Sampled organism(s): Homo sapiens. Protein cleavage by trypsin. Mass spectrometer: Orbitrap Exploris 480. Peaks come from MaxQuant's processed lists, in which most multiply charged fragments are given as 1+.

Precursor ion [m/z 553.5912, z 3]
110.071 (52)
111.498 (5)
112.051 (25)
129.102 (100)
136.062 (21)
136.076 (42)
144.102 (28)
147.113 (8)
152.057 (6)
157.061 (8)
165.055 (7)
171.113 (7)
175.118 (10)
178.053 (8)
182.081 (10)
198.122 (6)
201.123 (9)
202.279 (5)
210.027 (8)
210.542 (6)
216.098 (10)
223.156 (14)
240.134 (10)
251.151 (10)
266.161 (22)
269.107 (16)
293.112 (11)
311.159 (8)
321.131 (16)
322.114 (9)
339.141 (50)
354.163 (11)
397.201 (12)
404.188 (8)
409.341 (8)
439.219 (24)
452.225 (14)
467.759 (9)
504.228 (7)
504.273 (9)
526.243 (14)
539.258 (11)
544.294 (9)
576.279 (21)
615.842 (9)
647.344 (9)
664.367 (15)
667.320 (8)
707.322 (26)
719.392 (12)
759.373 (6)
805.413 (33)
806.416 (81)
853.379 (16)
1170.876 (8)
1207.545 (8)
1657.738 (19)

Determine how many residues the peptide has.
A total of 14 residues.

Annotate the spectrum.
- 182.081: y1
- 439.219: y3
- 576.279: y4
- 707.322: y5
- 354.163: y5(2+)
- 1207.545: y10
- 339.141: b3
- 452.225: b4
- 539.258: b5
- 667.320: b6
- 853.379: b8
- 293.112: y2-H2O
- 321.131: b3-H2O
- 322.114: b3-NH3
- 397.201: MHK internal
- 526.243: MHKE internal
- 110.071: Imm-H
- 136.076: Imm-Y

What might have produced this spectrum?
SNHISQEGVMHKEY (99%)

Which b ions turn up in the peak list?
b3, b4, b5, b6 and b8.